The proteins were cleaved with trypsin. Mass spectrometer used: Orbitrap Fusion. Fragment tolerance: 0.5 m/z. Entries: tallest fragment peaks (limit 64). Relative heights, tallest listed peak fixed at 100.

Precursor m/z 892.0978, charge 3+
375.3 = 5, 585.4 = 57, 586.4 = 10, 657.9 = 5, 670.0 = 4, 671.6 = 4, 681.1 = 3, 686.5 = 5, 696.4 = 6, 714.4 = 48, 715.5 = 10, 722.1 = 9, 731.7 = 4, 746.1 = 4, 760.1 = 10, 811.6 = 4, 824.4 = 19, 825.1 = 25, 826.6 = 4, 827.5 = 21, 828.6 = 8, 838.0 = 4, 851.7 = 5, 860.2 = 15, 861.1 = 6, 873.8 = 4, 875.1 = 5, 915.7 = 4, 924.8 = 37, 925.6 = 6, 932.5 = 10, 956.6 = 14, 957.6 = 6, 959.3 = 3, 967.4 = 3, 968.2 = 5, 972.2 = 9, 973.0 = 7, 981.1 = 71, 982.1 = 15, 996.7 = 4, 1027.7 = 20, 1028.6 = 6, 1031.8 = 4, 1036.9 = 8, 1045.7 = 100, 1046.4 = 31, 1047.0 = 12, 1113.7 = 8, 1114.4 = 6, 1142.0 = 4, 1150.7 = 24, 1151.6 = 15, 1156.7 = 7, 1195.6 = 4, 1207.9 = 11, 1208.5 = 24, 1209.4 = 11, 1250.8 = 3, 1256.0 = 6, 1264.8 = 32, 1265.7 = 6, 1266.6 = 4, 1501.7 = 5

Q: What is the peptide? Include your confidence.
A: ELEVHDFDEVTGFEAEIEPIDLK
Est. probability: 99%

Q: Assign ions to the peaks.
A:
375.3,y3
585.4,y5
586.4,y5 isotope
657.9,b11++
681.1,y12++
686.5,b12++
696.4,y6-H2O
714.4,y6
715.5,y6 isotope
760.1,b13++
824.4,b14++
827.5,y7
828.6,y7 isotope
860.2,b15++
924.8,b16++
956.6,y8
957.6,y8 isotope
972.2,b17-H2O++
981.1,b17++
1027.7,y9
1028.6,y9 isotope
1045.7,b18++
1114.4,b9
1150.7,b20++
1156.7,y10
1195.6,b10-H2O
1208.5,b21++
1264.8,b22++

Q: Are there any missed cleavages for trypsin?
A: Zero.